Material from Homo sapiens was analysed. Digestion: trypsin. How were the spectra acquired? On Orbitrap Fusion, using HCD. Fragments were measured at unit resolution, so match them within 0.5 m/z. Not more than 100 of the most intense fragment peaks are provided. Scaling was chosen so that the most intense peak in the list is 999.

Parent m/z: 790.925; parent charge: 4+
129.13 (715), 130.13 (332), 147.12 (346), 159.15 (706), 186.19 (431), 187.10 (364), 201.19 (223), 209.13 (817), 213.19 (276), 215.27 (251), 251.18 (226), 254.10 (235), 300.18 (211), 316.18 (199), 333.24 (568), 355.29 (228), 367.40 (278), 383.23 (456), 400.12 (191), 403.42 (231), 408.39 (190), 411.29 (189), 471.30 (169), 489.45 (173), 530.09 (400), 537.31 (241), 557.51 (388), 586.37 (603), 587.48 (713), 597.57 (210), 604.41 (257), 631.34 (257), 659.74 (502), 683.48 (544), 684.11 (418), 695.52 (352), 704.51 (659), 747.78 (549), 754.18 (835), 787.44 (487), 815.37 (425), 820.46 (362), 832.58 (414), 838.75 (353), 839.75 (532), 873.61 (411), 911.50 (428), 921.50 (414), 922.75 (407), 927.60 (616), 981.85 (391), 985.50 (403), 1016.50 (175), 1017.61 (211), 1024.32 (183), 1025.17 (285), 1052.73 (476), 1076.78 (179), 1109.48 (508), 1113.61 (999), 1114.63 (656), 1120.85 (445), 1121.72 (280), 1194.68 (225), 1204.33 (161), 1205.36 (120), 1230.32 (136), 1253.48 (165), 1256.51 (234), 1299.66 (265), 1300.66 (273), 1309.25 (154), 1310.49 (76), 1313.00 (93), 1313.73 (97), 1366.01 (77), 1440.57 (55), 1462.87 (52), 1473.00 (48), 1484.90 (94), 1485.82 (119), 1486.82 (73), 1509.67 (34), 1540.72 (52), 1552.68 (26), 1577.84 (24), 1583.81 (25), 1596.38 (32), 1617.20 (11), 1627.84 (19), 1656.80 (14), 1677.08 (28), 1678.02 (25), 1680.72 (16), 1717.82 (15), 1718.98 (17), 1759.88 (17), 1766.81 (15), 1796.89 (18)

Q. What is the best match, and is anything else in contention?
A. HANTLITAVHDSFVAVGKDAPDVVVSAIWK
Reliability: 99%
Also possible: none

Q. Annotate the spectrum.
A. y1 = 147.12 | y2 = 333.24 | y5 = 604.41 | y9 = 1016.50 | y10 = 1113.61 | y10^2 = 557.51 | y12 = 1299.66 | y14 = 1484.90 | y15 = 1583.81 | y21^2 = 1120.85 | y21^3 = 747.78 | y24^2 = 1256.51 | y25^2 = 1313.00 | b2 = 209.13 | b5 = 537.31 | b9 = 921.50 | b10^2 = 530.09 | b11^2 = 587.48 | b13^2 = 704.51 | b15 = 1577.84 | b16 = 1677.08 | b16^2 = 838.75 | b19^3 = 659.74 | b20^2 = 1024.32 | b20^3 = 683.48 | b23^3 = 787.44 | b24^3 = 820.46 | y1-H2O = 129.13 | y2-NH3 = 316.18 | b18-H2O^2 = 922.75 | b26-H2O^2 = 1313.73 | b14^2 or b22^3 = 754.18 | immonium W = 159.15 | y10 13C = 1114.63 | b16 13C = 1678.02

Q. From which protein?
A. Telomere-associated protein RIF1 (RIF1, Q5UIP0), residues 474 to 503.